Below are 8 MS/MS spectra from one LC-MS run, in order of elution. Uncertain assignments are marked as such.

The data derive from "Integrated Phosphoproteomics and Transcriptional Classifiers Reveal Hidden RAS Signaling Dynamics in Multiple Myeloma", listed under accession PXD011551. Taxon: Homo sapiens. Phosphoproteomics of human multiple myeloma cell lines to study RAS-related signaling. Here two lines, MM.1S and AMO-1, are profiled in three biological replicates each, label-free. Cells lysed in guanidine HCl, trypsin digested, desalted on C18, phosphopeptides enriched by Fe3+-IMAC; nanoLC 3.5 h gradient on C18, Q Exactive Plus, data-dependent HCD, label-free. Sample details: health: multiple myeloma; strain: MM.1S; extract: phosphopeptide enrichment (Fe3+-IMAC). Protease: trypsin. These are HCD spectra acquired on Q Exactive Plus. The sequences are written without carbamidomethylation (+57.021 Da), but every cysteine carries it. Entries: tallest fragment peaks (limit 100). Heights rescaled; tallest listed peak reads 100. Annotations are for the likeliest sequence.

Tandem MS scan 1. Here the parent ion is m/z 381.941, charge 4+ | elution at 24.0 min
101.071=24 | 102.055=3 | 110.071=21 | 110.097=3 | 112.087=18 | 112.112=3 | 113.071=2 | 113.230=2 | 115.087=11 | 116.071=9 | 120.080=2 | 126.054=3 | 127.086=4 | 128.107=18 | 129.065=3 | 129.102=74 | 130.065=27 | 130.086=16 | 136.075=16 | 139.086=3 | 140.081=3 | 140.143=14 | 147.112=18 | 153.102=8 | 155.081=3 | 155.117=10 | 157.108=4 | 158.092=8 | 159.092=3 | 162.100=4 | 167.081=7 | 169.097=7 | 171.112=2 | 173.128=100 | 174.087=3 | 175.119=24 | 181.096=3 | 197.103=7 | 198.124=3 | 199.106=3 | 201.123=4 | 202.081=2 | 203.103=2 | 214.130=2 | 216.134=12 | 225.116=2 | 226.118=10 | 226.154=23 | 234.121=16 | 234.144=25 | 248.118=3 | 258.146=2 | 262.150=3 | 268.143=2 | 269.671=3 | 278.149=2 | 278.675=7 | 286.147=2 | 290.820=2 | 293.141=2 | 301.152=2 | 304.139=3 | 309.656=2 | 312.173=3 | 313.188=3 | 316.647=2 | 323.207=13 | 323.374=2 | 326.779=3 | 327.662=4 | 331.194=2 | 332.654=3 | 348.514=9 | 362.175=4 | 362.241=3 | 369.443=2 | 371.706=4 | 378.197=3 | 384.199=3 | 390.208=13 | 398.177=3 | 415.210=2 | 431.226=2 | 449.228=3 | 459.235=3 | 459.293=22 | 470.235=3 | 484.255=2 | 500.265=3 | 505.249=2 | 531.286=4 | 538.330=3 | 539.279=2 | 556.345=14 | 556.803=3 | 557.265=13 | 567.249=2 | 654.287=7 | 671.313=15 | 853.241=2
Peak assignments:
102.055	immonium E
112.087	immonium R-NH3
129.102	y1-H2O
130.086	y1-NH3
147.112	y1
173.128	a2
201.123	b2
216.134	y2-H2O
234.144	y2
269.671	y5-H2O 2+
278.675	y5 2+
301.152	internal-VNS
313.188	internal-PKS
323.207	internal-PPK
362.241	y3
459.293	y4
538.330	y5-H2O
556.345	y5
556.803	y10-H3PO4 2+
Assignment: TVNSTRET[+79.9663]PPKSK
Certainty: low
Lower-ranked matches: TVNS[+79.9663]TRETPPKSK, very low; TVNST[+79.9663]RETPPKSK, very low
The peaks do not settle the modification site.

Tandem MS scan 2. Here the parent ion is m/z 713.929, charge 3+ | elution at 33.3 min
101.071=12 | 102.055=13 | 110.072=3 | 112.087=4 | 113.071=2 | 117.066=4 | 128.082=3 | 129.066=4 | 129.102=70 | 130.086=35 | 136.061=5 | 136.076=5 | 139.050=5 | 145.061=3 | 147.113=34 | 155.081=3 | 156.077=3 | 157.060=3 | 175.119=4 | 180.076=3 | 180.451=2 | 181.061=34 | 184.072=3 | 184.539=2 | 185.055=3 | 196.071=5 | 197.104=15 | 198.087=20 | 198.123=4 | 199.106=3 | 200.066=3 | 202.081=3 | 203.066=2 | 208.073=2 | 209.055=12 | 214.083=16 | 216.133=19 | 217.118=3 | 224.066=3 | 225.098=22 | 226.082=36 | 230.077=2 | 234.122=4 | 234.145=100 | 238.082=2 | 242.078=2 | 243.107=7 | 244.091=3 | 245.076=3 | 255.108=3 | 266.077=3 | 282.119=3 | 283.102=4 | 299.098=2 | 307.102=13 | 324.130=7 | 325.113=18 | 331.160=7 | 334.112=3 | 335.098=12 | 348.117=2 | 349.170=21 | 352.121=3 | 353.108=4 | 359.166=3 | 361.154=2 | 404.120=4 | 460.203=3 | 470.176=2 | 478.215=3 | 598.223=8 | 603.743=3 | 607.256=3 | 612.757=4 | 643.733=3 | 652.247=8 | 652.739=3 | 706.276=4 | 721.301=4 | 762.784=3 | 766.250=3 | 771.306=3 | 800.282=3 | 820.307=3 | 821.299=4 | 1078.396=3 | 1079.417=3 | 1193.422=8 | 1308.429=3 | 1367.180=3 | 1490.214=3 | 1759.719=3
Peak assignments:
101.071	a1
102.055	immonium E
112.087	immonium R-NH3
117.066	internal-GS-CO
129.102	y1-H2O
130.086	y1-NH3
136.076	immonium Y
145.061	internal-GS
147.113	y1
184.072	internal-SN-H2O
185.055	internal-DS-H2O
202.081	internal-SN
203.066	internal-DS
216.133	y2-H2O
217.118	y2-NH3
225.098	b2-H2O
226.082	b2-NH3
230.077	internal-ND
234.145	y2
243.107	b2
244.091	internal-NE
245.076	internal-ED
282.119	b3-H2O
283.102	b3-NH3
331.160	y3-H2O
349.170	y3
359.166	internal-SDR
361.154	y6 2+
460.203	y4-H2O
478.215	y4
598.223	b6-H2O
603.743	b11-H3PO4 2+
607.256	y5
612.757	y10-H3PO4 2+
643.733	b11-H2O 2+
652.739	b11 2+
721.301	y6
762.784	y12 2+
771.306	y13-H3PO4 2+
800.282	b8-H2O
820.307	y13 2+
Assignment: QNGSNDSDRYS[+79.9663]DNEEDSK
Certainty: medium
Lower-ranked matches: QNGSNDS[+79.9663]DRYSDNEEDSK, very low
The peaks do not settle the modification site.

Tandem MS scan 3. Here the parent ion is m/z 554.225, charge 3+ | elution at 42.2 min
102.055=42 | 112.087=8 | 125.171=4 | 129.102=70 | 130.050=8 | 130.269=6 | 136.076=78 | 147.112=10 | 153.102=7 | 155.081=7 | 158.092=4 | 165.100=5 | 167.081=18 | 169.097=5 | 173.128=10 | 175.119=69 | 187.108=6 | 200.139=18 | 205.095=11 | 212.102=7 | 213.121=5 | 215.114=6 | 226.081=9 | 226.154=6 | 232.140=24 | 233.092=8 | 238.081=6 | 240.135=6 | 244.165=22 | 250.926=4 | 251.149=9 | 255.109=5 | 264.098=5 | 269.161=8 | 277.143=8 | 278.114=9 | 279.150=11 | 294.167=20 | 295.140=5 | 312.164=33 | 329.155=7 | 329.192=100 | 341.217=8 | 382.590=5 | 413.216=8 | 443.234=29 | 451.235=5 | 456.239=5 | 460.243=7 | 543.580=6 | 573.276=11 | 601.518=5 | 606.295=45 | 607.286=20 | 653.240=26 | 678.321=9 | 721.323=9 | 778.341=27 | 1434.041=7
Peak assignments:
102.055	immonium E
112.087	immonium R-NH3
136.076	immonium Y
155.081	internal-PG
158.092	y1-NH3
165.100	y3 2+
175.119	y1
200.139	b2
212.102	internal-NP
215.114	y2-NH3
232.140	y2
269.161	b3-H3PO4
278.114	internal-YN
295.140	y5-NH3 2+
312.164	y3-NH3
329.192	y3
413.216	b5-H3PO4
443.234	y4
606.295	y5
721.323	y6
778.341	y7
Assignment: KAS[+79.9663]GSENEGDYNPGR
Certainty: low
Lower-ranked matches: KASGS[+79.9663]ENEGDYNPGR, low
The peaks do not settle the modification site.

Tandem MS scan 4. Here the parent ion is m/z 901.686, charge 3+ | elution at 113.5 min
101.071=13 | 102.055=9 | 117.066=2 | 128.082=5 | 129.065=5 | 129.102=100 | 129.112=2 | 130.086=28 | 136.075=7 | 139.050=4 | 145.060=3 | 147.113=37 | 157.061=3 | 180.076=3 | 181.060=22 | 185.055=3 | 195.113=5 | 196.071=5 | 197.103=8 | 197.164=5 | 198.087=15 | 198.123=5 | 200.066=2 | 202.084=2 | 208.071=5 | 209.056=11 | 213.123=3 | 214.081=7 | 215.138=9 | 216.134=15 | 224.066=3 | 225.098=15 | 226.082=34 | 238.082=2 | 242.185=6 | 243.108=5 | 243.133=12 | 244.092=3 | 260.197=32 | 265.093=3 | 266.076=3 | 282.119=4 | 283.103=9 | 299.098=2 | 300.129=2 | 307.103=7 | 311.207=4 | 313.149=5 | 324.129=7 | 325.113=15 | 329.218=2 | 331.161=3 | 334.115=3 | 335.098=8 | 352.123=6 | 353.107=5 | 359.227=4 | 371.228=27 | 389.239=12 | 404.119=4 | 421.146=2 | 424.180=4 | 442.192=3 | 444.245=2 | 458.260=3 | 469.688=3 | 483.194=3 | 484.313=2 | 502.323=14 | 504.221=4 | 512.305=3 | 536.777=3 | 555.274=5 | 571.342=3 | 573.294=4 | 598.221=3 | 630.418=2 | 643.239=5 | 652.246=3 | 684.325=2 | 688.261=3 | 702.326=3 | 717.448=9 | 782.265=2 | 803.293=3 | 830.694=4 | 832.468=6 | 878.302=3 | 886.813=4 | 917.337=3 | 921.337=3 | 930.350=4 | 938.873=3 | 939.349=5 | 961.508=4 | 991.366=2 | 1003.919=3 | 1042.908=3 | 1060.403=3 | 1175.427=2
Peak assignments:
101.071	a1
102.055	immonium E
129.102	y1-H2O
129.112	immonium R
130.086	y1-NH3
136.075	immonium Y
147.113	y1
225.098	b2-H2O
226.082	b2-NH3
242.185	y2-H2O
243.108	b2
260.197	y2
282.119	b3-H2O
283.103	b3-NH3
300.129	b3
311.207	internal-SKI-H2O
313.149	internal-DSK-H2O
329.218	internal-SKI
331.161	internal-DSK
359.227	y6 2+
371.228	y3-H2O
389.239	y3
444.245	internal-DSKI
458.260	internal-SKIE
483.194	b5-H3PO4
484.313	y4-H2O
502.323	y4
536.777	y9-H2O 2+
598.221	b6-H3PO4
630.418	y5
717.448	y6
832.468	y7
961.508	y8
Assignment: QNGS[+79.9663]NDSDRYS[+79.9663]DNEEDSKIELK
Certainty: very low
Lower-ranked matches: QNGS[+79.9663]NDS[+79.9663]DRYSDNEEDSKIELK, very low; QNGSNDS[+79.9663]DRYS[+79.9663]DNEEDSKIELK, very low; QNGS[+79.9663]NDSDRY[+79.9663]SDNEEDSKIELK, very low
The peaks do not settle the modification site.

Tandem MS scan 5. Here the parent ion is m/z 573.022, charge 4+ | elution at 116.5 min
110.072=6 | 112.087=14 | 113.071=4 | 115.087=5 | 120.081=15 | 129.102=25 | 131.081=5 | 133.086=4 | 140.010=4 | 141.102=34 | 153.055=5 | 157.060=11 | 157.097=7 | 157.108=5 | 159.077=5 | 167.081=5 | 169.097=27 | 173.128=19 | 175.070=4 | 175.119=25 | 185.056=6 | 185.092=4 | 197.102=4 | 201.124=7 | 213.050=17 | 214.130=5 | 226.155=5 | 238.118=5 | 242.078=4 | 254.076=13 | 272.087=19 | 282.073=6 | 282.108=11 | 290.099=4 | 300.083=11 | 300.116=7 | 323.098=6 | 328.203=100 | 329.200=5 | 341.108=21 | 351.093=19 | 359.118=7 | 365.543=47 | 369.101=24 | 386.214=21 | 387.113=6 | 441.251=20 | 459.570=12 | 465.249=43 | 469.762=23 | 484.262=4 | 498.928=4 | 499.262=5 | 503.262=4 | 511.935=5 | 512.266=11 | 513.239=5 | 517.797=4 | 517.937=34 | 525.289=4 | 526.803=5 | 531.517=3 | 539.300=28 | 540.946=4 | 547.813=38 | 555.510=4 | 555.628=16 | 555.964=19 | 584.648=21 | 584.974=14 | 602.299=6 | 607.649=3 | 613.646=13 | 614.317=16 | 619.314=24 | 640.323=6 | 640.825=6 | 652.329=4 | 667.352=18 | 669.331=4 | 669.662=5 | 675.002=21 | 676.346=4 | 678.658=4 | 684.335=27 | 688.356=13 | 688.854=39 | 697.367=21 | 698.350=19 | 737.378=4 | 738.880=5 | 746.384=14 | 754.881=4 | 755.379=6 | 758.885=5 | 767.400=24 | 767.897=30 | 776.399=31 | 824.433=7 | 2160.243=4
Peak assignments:
112.087	immonium R-NH3
141.102	a2
157.108	y1-H2O
169.097	b2
175.119	y1
214.130	y2-H2O
238.118	b3-H2O
272.087	internal-SDS-H2O
290.099	internal-SDS
328.203	y6 2+
365.543	y10 3+
386.214	y4
441.251	y8 2+
465.249	y13 3+
513.239	internal-PSDGR
525.289	y5-NH3
539.300	y10-NH3 2+
547.813	y10 2+
640.323	y12-NH3 2+
640.825	y12-NH3 2+ iso1
688.356	y13-H2O 2+
688.854	y13-NH3 2+
697.367	y13 2+
738.880	y14-H3PO4 2+
767.400	y15-H3PO4 2+
767.897	y15-H3PO4 2+ iso1
Assignment: APSDSSLGT[+79.9663]PSDGRPELRGPGR
Certainty: low
Lower-ranked matches: APSDSS[+79.9663]LGTPSDGRPELRGPGR, very low; APSDS[+79.9663]SLGTPSDGRPELRGPGR, very low; APS[+79.9663]DSSLGTPSDGRPELRGPGR, very low
The peaks do not settle the modification site.

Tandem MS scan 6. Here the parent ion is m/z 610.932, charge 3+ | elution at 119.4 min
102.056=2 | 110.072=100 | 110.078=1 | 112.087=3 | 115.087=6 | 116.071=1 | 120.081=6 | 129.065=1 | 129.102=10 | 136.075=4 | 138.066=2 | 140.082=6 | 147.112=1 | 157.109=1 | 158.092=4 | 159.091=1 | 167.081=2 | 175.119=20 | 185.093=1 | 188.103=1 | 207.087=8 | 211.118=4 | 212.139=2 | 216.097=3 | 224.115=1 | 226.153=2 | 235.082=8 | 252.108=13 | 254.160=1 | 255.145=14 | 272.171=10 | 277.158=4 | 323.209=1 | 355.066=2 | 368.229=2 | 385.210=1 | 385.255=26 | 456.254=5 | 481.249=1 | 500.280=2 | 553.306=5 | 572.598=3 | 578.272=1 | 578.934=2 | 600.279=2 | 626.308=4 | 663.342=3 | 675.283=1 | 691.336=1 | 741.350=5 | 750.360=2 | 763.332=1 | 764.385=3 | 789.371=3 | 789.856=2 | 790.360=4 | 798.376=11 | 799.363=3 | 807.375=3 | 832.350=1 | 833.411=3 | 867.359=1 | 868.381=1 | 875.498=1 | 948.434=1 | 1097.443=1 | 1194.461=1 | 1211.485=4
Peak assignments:
102.056	immonium E
110.072	immonium H
112.087	immonium R-NH3
120.081	immonium F
136.075	immonium Y
157.109	y1-H2O
158.092	y1-NH3
175.119	y1
188.103	internal-NT-CO
216.097	internal-NT
224.115	a2
235.082	b2-NH3
252.108	b2
254.160	y2-H2O
255.145	y2-NH3
272.171	y2
368.229	y3-NH3
385.255	y3
500.280	y4
578.272	p-H3PO4 3+
626.308	y10-H3PO4 2+
663.342	y5
741.350	y12-H3PO4 2+
764.385	y6
798.376	y13-H3PO4 2+
833.411	y7-H3PO4
948.434	y8-H3PO4
Assignment: HNTEFRDS[+79.9663]TYDLPR
Certainty: fairly high
Lower-ranked matches: HNTEFRDST[+79.9663]YDLPR, very low
The peaks do not settle the modification site.

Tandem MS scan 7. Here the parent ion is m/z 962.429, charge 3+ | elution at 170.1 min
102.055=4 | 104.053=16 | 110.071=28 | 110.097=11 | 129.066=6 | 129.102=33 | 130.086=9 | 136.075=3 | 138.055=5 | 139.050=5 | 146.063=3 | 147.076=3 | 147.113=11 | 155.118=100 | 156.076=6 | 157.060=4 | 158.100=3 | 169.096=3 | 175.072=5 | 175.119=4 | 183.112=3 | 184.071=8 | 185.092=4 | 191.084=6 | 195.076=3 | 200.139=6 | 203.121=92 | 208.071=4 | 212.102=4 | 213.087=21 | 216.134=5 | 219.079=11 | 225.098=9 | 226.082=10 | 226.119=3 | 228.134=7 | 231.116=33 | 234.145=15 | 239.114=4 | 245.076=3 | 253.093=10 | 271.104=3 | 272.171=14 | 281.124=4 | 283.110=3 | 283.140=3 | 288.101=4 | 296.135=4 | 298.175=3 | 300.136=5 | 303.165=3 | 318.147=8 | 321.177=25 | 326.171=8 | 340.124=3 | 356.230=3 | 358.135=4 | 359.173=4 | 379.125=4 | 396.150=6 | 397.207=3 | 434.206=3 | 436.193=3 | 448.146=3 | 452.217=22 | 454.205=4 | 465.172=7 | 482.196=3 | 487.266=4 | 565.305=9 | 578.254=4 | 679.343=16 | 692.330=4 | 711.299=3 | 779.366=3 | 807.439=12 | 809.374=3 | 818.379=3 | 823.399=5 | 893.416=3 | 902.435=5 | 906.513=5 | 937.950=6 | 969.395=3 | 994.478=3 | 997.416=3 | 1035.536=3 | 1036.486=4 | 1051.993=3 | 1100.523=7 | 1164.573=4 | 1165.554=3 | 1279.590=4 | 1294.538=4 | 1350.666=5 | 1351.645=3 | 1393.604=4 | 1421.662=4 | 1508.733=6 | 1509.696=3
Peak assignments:
102.055	immonium E
104.053	immonium M
110.071	immonium H
129.066	internal-AG
129.102	y1-H2O
130.086	y1-NH3
147.076	internal-SS-CO
147.113	y1
157.060	internal-SS-H2O
175.072	internal-SS
185.092	internal-PD-CO
191.084	internal-MS-CO
200.139	internal-NI-CO
203.121	a2
212.102	internal-NP
213.087	internal-PD
216.134	y2-H2O
219.079	internal-MS
225.098	internal-HS
228.134	internal-NI
231.116	b2
234.145	y2
239.114	internal-TH
245.076	internal-DE
296.135	internal-GTH
300.136	b3-H2O
303.165	y3-H2O
318.147	b3
321.177	y3
326.171	internal-PDL
356.230	internal-KNI
359.173	internal-NIM
397.207	internal-PDLA
434.206	y4-H2O
452.217	y4
487.266	internal-KNIM
565.305	y5
679.343	y6
807.439	y7
823.399	y15 2+
893.416	y17-H2O 2+
902.435	y17 2+
906.513	y8
937.950	y18 2+
994.478	y19 2+
1035.536	y9
1051.993	y20 2+
1100.523	y21 2+
1164.573	y10
1279.590	b13-H3PO4
1350.666	y12
1393.604	y26 2+
1508.733	y14
Assignment: VMSSS[+79.9663]NPDLAGTHSAADEEVKNIMSSK
Certainty: low
Lower-ranked matches: VMSS[+79.9663]SNPDLAGTHSAADEEVKNIMSSK, very low; VMS[+79.9663]SSNPDLAGTHSAADEEVKNIMSSK, very low
The peaks do not settle the modification site.

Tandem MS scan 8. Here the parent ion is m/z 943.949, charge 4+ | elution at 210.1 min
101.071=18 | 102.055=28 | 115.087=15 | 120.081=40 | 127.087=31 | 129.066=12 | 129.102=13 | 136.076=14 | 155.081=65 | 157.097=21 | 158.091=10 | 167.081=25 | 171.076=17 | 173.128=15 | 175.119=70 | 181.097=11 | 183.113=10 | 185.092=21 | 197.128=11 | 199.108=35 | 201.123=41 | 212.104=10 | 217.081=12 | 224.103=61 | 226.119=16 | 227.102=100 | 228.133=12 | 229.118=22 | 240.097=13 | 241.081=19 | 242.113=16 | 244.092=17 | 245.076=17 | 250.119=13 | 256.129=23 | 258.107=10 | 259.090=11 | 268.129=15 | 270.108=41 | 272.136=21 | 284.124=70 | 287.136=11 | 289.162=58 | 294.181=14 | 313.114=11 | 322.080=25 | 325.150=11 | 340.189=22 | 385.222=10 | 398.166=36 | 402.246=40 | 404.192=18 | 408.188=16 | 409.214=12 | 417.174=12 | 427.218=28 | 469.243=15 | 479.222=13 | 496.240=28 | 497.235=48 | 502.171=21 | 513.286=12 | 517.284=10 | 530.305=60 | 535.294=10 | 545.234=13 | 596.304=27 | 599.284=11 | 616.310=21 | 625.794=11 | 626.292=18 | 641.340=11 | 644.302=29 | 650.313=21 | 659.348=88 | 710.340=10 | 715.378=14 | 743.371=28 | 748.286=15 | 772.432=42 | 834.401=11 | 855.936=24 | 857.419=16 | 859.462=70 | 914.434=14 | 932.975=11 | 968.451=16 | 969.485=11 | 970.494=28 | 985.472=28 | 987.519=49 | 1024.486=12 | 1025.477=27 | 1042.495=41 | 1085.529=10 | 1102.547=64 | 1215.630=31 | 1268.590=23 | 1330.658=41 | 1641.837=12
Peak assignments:
101.071	immonium Q
102.055	immonium E
120.081	immonium F
127.087	internal-PG-CO
129.066	internal-GA
155.081	internal-PG
157.097	internal-PS-CO
158.091	y1-NH3
167.081	internal-PS-H2O
173.128	internal-LS-CO
175.119	y1
181.097	internal-PT-H2O
183.113	internal-LS-H2O
185.092	internal-PS
199.108	internal-PT
201.123	internal-LS
224.103	internal-GPS-H2O
226.119	internal-AGP
227.102	internal-PE
228.133	internal-QV
229.118	internal-LD
240.097	internal-EQ-H2O
242.113	internal-GPS
244.092	internal-DQ
256.129	internal-TGP
258.107	internal-EQ
270.108	internal-PGD
272.136	y2-NH3
284.124	internal-GPE
289.162	y2
322.080	internal-PGS[+79.9663]
340.189	internal-PEL
385.222	y3-NH3
398.166	internal-PGDQ
402.246	y3
417.174	b4
427.218	internal-PELS
497.235	internal-PGDQV
530.305	y4
545.234	b5
596.304	internal-PGDQVV
616.310	a6
626.292	b6-H2O
641.340	y5-H2O
644.302	b6
659.348	y5
715.378	a7
743.371	b7
772.432	y6
855.936	y15-H3PO4 2+
857.419	b8
859.462	y7
914.434	b9
932.975	y17-H3PO4 2+
968.451	b10-NH3
970.494	y8-NH3
985.472	b10
987.519	y8
1024.486	b11-H2O
1025.477	y18 2+
1042.495	b11
1085.529	y9-NH3
1102.547	y9
1215.630	y10
1268.590	b13
1330.658	y11
1641.837	y14
Assignment: FPGDQVVNGAGPELSTGPSPGS[+79.9663]PTLDIDQSIEQLNR
Certainty: fairly high